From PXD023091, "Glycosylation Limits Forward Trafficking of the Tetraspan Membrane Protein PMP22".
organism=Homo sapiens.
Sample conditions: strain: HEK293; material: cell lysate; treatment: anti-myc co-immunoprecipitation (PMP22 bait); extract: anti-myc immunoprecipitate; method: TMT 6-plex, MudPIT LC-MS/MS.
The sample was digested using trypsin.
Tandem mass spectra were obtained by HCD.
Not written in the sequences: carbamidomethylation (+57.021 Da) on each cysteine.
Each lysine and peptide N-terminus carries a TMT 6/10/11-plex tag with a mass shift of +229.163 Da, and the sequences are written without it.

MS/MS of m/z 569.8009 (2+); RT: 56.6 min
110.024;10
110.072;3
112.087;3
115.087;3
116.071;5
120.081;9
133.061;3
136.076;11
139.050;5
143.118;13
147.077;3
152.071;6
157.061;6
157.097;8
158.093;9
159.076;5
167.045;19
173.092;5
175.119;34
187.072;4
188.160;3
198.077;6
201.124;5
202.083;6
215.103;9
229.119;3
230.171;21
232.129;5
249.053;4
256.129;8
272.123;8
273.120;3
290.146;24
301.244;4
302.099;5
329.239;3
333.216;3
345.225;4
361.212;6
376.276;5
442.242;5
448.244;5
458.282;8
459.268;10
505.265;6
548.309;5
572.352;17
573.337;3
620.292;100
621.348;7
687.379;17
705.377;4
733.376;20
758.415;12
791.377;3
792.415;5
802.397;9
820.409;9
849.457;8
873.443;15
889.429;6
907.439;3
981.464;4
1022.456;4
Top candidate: VEYLDDR
Probability: 99%
Mods: only the fixed ones | Chemical formula: C47[13C]4H80N11[15N]O17 | Bond coverage: 5 of 6 | Precursor neutral mass: 1137.587 Da | Order not shown by the fragments: L4-D5
Interpreted peaks:
175.119,y1
290.146,y2
329.239,b1
458.282,b2
621.348,b3
849.457,b5
158.093,y1-NH3
273.120,y2-NH3
301.244,a1
112.087,imm. R-NH3
136.076,imm. Y
230.171,intact tag